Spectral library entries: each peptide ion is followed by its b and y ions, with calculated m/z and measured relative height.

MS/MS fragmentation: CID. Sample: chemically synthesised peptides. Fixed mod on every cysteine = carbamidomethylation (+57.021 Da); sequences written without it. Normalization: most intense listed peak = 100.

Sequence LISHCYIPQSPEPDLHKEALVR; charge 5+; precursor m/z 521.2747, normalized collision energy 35
	175.119: 1 y1
	194.139: 1 y3(2+)
	226.137: 4 b4(2+)
	227.175: 5 b2
	229.658: 1 y4(2+)
	239.154: 1 y6(3+)
	274.187: 1 y2
	294.179: 1 y5(2+)
	314.207: 1 b3
	322.535: 3 y8(3+)
	358.227: 1 y6(2+)
	360.877: 1 y9(3+)
	387.684: 3 b6(2+)
	393.228: 10 y10(3+)
	426.756: 1 y7(2+)
	436.242: 2 y11(3+)
	444.226: 27 b7(2+)
	451.266: 1 b4
	458.309: 1 y4
	468.593: 56 y12(3+)
	483.298: 10 y8(2+)
	492.752: 6 b8(2+)
	497.604: 11 y13(3+)
	540.290: 1 y14(3+)
	540.812: 2 y9(2+)
	556.781: 11 b9(2+)
	572.641: 100 y15(3+)
	587.351: 2 y5
	589.338: 33 y10(2+)
	600.298: 19 b10(2+)
	610.335: 2 y16(3+)
	611.297: 1 b5
	629.973: 1 b16(3+)
	648.824: 2 b11(2+)
	653.859: 1 y11(2+)
	702.386: 46 y12(2+)
	713.345: 2 b12(2+)
	715.446: 1 y6
	715.686: 1 b18(3+)
	745.902: 11 y13(2+)
	774.360: 8 b6
	858.457: 1 y15(2+)
	875.927: 1 b15(2+)
	887.444: 17 b7
	944.457: 1 b16(2+)
	1008.504: 1 b17(2+)
	1076.546: 1 y18(2+)
	1112.556: 1 b9
	1199.588: 1 b10

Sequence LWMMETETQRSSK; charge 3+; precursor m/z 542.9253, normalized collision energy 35
	234.145: 1 y2
	300.171: 14 b2
	321.177: 1 y3
	353.696: 1 y6(2+)
	418.217: 1 y7(2+)
	431.211: 2 b3
	468.741: 1 y8(2+)
	477.278: 1 y4
	533.262: 5 y9(2+)
	562.252: 1 b4
	598.782: 11 y10(2+)
	605.337: 1 y5
	664.303: 100 y11(2+)
	691.294: 1 b5
	697.316: 1 b11(2+)
	706.384: 1 y6
	757.342: 12 y12(2+)
	792.342: 1 b6
	835.427: 1 y7
	1150.491: 1 b9

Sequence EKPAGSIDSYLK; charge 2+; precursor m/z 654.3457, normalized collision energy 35
	258.145: 2 b2
	260.197: 1 y2
	285.648: 1 b6(2+)
	342.190: 1 b7(2+)
	355.198: 1 b3
	413.221: 1 y7(2+)
	423.260: 1 y3
	426.235: 2 b4
	441.732: 1 y8(2+)
	443.219: 1 b9(2+)
	477.251: 1 y9(2+)
	483.256: 1 b5
	510.292: 12 y4
	524.751: 1 b10(2+)
	525.777: 39 y10(2+)
	570.288: 1 b6
	581.293: 1 b11(2+)
	625.319: 3 y5
	683.372: 1 b7
	738.403: 3 y6
	798.399: 6 b8
	825.435: 3 y7
	882.457: 11 y8
	885.431: 1 b9
	953.494: 5 y9
	1048.495: 1 b10
	1050.547: 100 y10
	1161.579: 3 b11
	1178.642: 1 y11

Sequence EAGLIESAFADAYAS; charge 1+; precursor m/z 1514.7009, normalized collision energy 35
	484.277: 1 b5
	526.214: 1 y5
	597.251: 1 y6
	613.319: 3 b6
	700.351: 2 b7
	744.320: 4 y7
	771.388: 10 b8
	815.357: 2 y8
	902.389: 3 y9
	918.457: 13 b9
	989.494: 15 b10
	1031.432: 6 y10
	1104.521: 24 b11
	1144.516: 2 y11
	1175.558: 48 b12
	1257.600: 1 y12
	1314.621: 2 y13
	1338.621: 100 b13
	1385.658: 1 y14
	1409.658: 96 b14

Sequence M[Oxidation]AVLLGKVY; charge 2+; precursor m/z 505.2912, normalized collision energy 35
	182.081: 33 y1
	219.080: 27 b2
	281.150: 18 y2
	290.179: 9 y5(2+)
	318.148: 84 b3
	346.721: 1 y6(2+)
	365.220: 7 b7(2+)
	396.255: 1 y7(2+)
	409.245: 6 y3
	414.754: 33 b8(2+)
	431.232: 28 b4
	466.266: 72 y4
	544.316: 43 b5
	579.350: 45 y5
	601.338: 7 b6
	692.434: 100 y6
	729.433: 29 b7
	791.503: 24 y7
	828.501: 83 b8
	862.540: 1 y8

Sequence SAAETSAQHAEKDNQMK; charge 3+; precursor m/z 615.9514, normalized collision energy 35
	230.114: 4 b3
	278.153: 1 y2
	318.145: 1 y5(2+)
	359.156: 3 b4
	382.192: 1 y6(2+)
	406.212: 1 y3
	442.199: 2 b9(2+)
	446.713: 1 y7(2+)
	460.204: 2 b5
	477.717: 1 b10(2+)
	482.232: 1 y8(2+)
	520.255: 4 y4
	542.239: 1 b11(2+)
	547.236: 1 b6
	550.761: 6 y9(2+)
	606.286: 3 b12(2+)
	618.273: 1 b7
	635.282: 1 y5
	650.309: 7 y11(2+)
	663.800: 2 b13(2+)
	693.825: 20 y12(2+)
	720.821: 1 b14(2+)
	744.349: 47 y13(2+)
	746.332: 1 b8
	763.377: 1 y6
	784.850: 1 b15(2+)
	808.870: 50 y14(2+)
	844.389: 100 y15(2+)
	850.371: 1 b16(2+)
	883.390: 1 b9
	892.419: 1 y7
	954.428: 1 b10
	963.456: 1 y8
	1083.470: 1 b11
	1100.515: 1 y9
	1211.565: 1 b12
	1228.574: 1 y10
	1326.592: 1 b13
	1386.643: 1 y12
	1440.635: 1 b14

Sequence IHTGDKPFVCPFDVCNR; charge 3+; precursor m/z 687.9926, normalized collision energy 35
	205.113: 1 b4(2+)
	225.100: 1 y3(2+)
	251.150: 20 b2
	274.634: 1 y4(2+)
	289.162: 1 y2
	332.148: 1 y5(2+)
	352.198: 3 b3
	375.201: 1 b7(2+)
	409.219: 1 b4
	449.193: 4 y3
	454.208: 15 y7(2+)
	498.269: 5 b9(2+)
	524.246: 2 b5
	534.224: 16 y8(2+)
	548.261: 15 y4
	578.284: 20 b10(2+)
	583.758: 1 y9(2+)
	626.811: 2 b11(2+)
	652.341: 8 b6
	663.288: 9 y5
	700.345: 3 b12(2+)
	705.818: 4 y11(2+)
	749.394: 16 b7
	757.858: 3 b13(2+)
	769.866: 5 y12(2+)
	807.393: 2 b14(2+)
	810.356: 5 y6
	827.379: 2 y13(2+)
	855.890: 30 y14(2+)
	887.408: 2 b15(2+)
	896.462: 1 b8
	906.414: 100 y15(2+)
	907.409: 85 y7
	944.429: 1 b16(2+)
	974.943: 1 y16(2+)
	995.531: 4 b9
	1067.440: 10 y8
	1155.562: 3 b10
	1166.508: 1 y9
	1313.577: 1 y10
	1410.629: 2 y11
	1538.724: 1 y12

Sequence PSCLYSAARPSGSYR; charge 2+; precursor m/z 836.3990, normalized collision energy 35
	338.182: 4 y2
	345.123: 11 b3
	425.214: 2 y3
	447.233: 2 y8(2+)
	458.207: 12 b4
	482.236: 10 y4
	482.752: 10 y9(2+)
	503.742: 1 b9(2+)
	526.268: 3 y10(2+)
	552.269: 1 b10(2+)
	569.268: 4 y5
	607.799: 8 y11(2+)
	621.270: 10 b5
	624.296: 1 b12(2+)
	664.341: 15 y12(2+)
	666.321: 100 y6
	708.302: 4 b6
	744.357: 17 y13(2+)
	749.343: 3 b14(2+)
	779.339: 16 b7
	787.873: 16 y14(2+)
	822.422: 8 y7
	850.376: 4 b8
	893.459: 4 y8
	964.496: 6 y9
	1006.477: 62 b9
	1051.528: 6 y10
	1103.530: 1 b10
	1190.562: 2 b11
	1214.591: 3 y11
	1247.584: 4 b12
	1327.675: 1 y12
	1334.616: 5 b13
	1487.706: 1 y13
	1497.679: 26 b14
	1574.738: 1 y14

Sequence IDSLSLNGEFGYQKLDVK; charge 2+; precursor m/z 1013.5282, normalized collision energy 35
	316.150: 2 b3
	361.208: 7 y3
	429.234: 2 b4
	474.292: 7 y4
	516.266: 3 b5
	549.303: 3 y9(2+)
	602.387: 8 y5
	613.824: 3 y10(2+)
	629.350: 4 b6
	642.335: 2 y11(2+)
	699.357: 3 y12(2+)
	730.446: 5 y6
	743.393: 1 b7
	755.899: 6 y13(2+)
	776.886: 3 b14(2+)
	799.415: 15 y14(2+)
	800.415: 2 b8
	833.428: 6 b15(2+)
	855.957: 9 y15(2+)
	890.941: 20 b16(2+)
	893.509: 7 y7
	899.473: 100 y16(2+)
	929.457: 8 b9
	940.475: 6 b17(2+)
	950.531: 27 y8
	956.986: 11 y17(2+)
	1076.526: 5 b10
	1097.599: 35 y9
	1133.547: 2 b11
	1226.642: 7 y10
	1283.663: 27 y11
	1296.611: 3 b12
	1397.706: 31 y12
	1424.669: 4 b13
	1510.790: 14 y13
	1552.764: 15 b14
	1597.822: 10 y14
	1665.848: 10 b15
	1710.906: 1 y15
	1780.875: 52 b16
	1797.938: 1 y16
	1879.944: 7 b17

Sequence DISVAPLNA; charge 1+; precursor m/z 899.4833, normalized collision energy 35
	316.150: 1 b3
	317.182: 1 y3
	414.235: 100 y4
	485.272: 29 y5
	486.256: 9 b5
	583.309: 2 b6
	584.340: 6 y6
	671.372: 10 y7
	696.393: 11 b7
	784.456: 1 y8
	810.436: 21 b8

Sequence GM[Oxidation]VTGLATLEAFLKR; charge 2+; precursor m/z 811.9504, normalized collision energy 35
	303.214: 4 y2
	304.133: 2 b3
	405.180: 4 b4
	416.298: 8 y3
	462.202: 2 b5
	489.293: 2 y8(2+)
	524.811: 4 y9(2+)
	563.366: 21 y4
	575.286: 8 b6
	581.353: 22 y10(2+)
	634.404: 38 y5
	646.323: 8 b7
	660.388: 45 y12(2+)
	709.922: 25 y13(2+)
	724.895: 1 b14(2+)
	747.371: 4 b8
	763.446: 47 y6
	783.440: 3 y14(2+)
	860.455: 3 b9
	876.530: 36 y7
	977.578: 85 y8
	989.497: 4 b10
	1048.615: 100 y9
	1060.534: 4 b11
	1161.699: 16 y10
	1207.603: 3 b12
	1218.720: 42 y11
	1319.768: 24 y12
	1320.687: 14 b13
	1418.837: 7 y13
	1448.782: 3 b14

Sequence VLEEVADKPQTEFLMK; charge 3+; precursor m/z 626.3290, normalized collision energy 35
	196.122: 1 y3(2+)
	213.160: 6 b2
	278.153: 1 y2
	334.178: 1 y5(2+)
	342.202: 3 b3
	384.702: 1 y6(2+)
	391.237: 1 y3
	442.740: 1 b8(2+)
	471.245: 6 b4
	491.266: 1 b9(2+)
	497.257: 4 y8(2+)
	538.306: 1 y4
	561.305: 7 y9(2+)
	570.313: 10 b5
	605.819: 2 b11(2+)
	618.818: 9 y10(2+)
	641.350: 2 b6
	654.337: 45 y11(2+)
	667.348: 1 y5
	670.341: 1 b12(2+)
	703.871: 22 y12(2+)
	743.875: 1 b13(2+)
	756.377: 2 b7
	768.392: 29 y13(2+)
	768.396: 29 y6
	800.417: 1 b14(2+)
	832.914: 100 y14(2+)
	865.937: 1 b15(2+)
	884.472: 1 b8
	889.456: 7 y15(2+)
	896.455: 1 y7
	981.525: 1 b9
	993.507: 1 y8
	1109.584: 1 b10
	1121.602: 1 y9
	1236.629: 1 y10
	1486.742: 1 b13